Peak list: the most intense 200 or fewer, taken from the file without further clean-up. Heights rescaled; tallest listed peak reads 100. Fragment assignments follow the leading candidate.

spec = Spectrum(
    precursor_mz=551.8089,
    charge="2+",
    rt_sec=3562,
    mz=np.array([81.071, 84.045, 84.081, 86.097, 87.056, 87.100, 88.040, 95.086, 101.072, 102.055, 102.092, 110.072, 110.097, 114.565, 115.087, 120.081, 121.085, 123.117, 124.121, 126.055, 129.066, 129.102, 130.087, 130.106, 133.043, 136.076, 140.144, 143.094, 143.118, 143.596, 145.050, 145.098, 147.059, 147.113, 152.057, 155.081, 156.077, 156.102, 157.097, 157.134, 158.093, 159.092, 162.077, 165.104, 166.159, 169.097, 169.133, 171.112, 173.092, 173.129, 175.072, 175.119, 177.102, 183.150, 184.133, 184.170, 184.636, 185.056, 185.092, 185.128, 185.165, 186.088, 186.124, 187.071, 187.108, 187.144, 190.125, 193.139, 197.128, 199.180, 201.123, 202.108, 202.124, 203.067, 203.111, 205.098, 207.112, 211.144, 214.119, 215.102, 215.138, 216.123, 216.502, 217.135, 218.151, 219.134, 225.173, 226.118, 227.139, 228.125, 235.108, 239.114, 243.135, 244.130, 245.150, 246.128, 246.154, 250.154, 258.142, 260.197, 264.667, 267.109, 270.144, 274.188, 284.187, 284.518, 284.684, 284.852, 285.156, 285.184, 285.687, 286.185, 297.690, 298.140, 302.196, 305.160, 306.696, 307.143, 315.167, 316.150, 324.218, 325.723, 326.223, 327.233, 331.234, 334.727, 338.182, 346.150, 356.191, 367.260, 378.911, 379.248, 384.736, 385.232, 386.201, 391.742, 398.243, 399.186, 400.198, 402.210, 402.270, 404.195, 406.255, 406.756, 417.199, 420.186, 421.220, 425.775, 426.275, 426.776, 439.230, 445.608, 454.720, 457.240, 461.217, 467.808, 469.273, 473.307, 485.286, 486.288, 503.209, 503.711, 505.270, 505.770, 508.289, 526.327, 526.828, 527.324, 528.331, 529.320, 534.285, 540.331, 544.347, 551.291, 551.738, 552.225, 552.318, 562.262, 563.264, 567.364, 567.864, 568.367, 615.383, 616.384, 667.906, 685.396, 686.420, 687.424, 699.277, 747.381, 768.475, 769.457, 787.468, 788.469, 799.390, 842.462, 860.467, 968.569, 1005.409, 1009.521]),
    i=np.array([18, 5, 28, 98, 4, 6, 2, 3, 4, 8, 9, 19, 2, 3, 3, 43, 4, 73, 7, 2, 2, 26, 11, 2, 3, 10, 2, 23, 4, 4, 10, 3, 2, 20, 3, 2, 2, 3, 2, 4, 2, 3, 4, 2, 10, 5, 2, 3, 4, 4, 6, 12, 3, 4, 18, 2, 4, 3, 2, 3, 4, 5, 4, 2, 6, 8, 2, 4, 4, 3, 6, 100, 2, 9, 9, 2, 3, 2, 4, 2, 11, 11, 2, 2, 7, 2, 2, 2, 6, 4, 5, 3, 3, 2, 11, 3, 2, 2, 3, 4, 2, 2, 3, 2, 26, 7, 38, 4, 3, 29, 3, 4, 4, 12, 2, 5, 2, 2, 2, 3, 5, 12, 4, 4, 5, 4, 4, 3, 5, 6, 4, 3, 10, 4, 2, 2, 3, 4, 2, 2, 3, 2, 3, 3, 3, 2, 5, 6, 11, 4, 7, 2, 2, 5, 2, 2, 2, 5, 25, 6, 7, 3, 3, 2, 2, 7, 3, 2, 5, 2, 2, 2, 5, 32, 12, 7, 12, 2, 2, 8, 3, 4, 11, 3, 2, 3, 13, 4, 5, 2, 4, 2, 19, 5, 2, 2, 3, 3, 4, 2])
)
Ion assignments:
mz,ion
147.113,y1 +K
218.151,y2 +A
331.234,y3 +I
402.270,y4 +A
473.307,y5 +A
544.347,y6 +A
615.383,y7 +A
686.420,y8 +A
787.468,y9 +T
203.067,b2 +DS
316.150,b3 +I
417.199,b4 +T
129.102,y1-H2O
130.087,y1-NH3
201.123,y2-NH3
769.457,y9-H2O
385.232,y9-H2O 2+
485.286,y11-H2O 2+
185.056,b2-H2O
298.140,b3-H2O
399.186,b4-H2O
88.040,a1
175.072,a2
214.119,internal AAA
226.118,internal TAA-H2O
244.130,internal TAA
285.156,internal AAAA
315.167,internal TAAA
84.081,imm. K-NH3
86.097,imm. L/I
87.100,imm. L/I M+1
130.106,y1-H2O M+1
616.384,y7 M+1
687.424,y8 M+1
788.469,y9 M+1
Assignment: DSITAAAAAIAK (confidence 0.99)
Modifications: none; Chemical formula: C47H83N13O17; Calculated mass: 1101.6030 Da; Precursor mass error: +0.2 ppm; Matched intensity: 26%; Backbone bonds with an ion: 10 of 11; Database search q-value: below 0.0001; Species: Ectocarpus siliculosus; Order not shown by the fragments: D1-S2

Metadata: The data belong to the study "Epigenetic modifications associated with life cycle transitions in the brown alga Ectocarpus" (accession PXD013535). Origin (species): Ectocarpus siliculosus. The sample: strain: Ec32; material: histones from isolated nuclei; extract: acid-extracted histones, SDS-PAGE gel band, protease digest. Proteins were proteolysed with trypsin. Instrument: Q Exactive HF-X, HCD.